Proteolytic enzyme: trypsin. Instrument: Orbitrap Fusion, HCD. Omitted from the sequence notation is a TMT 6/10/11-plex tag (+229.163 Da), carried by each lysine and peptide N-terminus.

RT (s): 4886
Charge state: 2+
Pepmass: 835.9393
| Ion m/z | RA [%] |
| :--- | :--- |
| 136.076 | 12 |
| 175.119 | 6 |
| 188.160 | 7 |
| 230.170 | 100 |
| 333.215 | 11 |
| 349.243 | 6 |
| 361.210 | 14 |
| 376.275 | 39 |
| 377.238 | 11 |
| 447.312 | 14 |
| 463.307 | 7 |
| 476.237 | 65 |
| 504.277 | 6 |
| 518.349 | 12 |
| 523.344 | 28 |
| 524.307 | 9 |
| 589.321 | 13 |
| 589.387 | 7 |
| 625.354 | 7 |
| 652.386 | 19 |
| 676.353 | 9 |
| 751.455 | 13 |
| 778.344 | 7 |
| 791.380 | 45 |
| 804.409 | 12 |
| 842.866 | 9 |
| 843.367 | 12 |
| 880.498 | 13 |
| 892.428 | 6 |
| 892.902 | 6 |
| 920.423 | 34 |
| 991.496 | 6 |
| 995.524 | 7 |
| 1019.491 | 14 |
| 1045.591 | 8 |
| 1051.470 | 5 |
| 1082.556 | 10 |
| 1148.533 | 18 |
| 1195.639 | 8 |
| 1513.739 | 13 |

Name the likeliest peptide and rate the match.
MDLSDEVEFK
Assignment confidence: firm
Also possible: none in contention

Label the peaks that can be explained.
- 230.170: intact tag
- 333.215: a1
- 361.210: b1
- 376.275: y1
- 476.237: b2
- 523.344: y2
- 589.321: b3
- 652.386: y3
- 676.353: b4
- 751.455: y4
- 791.380: b5
- 880.498: y5
- 892.428: a6
- 920.423: b6
- 991.496: a7
- 995.524: y6
- 1019.491: b7
- 1082.556: y7
- 1148.533: b8
- 1195.639: y8

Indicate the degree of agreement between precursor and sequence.
Theoretical m/z 835.9392; mass error +0.1 ppm.

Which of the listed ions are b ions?
b1, b2, b3, b4, b5, b6, b7 and b8.

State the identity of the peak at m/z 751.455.
The ion observed at m/z 751.455 is y4. It represents the last 4 residues (VEFK), charge 1+.